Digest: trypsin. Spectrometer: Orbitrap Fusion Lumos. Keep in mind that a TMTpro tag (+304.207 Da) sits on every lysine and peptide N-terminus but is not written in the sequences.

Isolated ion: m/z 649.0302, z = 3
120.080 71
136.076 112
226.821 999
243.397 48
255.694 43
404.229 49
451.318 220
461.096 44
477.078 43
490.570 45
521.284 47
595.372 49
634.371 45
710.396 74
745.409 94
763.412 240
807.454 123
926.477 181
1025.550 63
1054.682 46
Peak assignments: {"Imm-Y": 136.08, "y5++": 404.23, "y1": 451.32, "b2": 521.28, "y3": 595.37, "b3": 634.37, "y4": 710.40, "b4-H2O": 745.41, "b4": 763.41, "y5": 807.45, "b5": 926.48, "b6": 1025.55}
Candidate: TDLEYVLPDGSK - very high, 99%
Matched intensity: 49%
Cleavages seen: 9 of 11
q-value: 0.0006
Observed mass: 1944.069 Da
Order taken from the database: T1-D2, G10-S11